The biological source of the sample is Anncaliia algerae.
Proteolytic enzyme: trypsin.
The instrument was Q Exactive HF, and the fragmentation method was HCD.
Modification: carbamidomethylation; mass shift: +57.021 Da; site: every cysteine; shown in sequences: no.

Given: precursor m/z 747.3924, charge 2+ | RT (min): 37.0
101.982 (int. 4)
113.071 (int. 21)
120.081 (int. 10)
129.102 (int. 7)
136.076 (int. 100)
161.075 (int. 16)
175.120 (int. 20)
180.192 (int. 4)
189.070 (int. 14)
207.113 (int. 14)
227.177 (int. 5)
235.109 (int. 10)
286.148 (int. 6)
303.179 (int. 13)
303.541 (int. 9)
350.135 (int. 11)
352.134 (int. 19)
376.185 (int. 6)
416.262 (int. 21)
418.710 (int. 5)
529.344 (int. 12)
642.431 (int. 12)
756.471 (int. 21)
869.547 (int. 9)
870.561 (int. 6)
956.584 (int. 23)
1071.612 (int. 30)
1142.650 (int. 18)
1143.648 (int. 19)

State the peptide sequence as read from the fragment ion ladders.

Neutral precursor mass: 1492.770 Da, from m/z 747.3924 at charge 2+.

The y series goes from the C-terminus, and its starting value is water plus a proton (19.018):
y1 175.120: +156.102 = R
y2 303.179: +128.059 = Q
y3 416.262: +113.083 = L/I
y4 529.344: +113.082 = L/I
y5 642.431: +113.087 = L/I
y6 756.471: +114.040 = N
y7 869.547: +113.076 = L/I
y8 956.584: +87.037 = S
y9 1071.612: +115.028 = D
y10 1142.650: +71.038 = A
How far from the last y ion to MH+? 351.13 = an unread stretch

b series, read from the N-terminus, beginning at a proton (1.007):
b2 189.070: +188.063 = a gap consistent with G + M, or S + T
b3 352.134: +163.064 = Y

Sequence with mass gaps: [gap 188.063]YADSLNLLLQR. Read L as L or I.

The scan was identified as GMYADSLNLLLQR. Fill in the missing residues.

188.063 Da is GM, whose residues add up to 188.062.
Peptide mass: 1492.771 Da (calculated).

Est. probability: 99%
Explained peaks: immonium Y 136.076, y9 1071.612, y8 956.584, y3 416.262, y6 756.471, y1 175.120, y10 M+1 1143.648, b3 352.134, y10 1142.650, a2 161.075, int. YA-28 207.113, b2 189.070, y2 303.179, y5 642.431, y4 529.344, int. YAD 350.135, int. YA 235.109, y7 869.547, y2-17 286.148, int. LL 227.177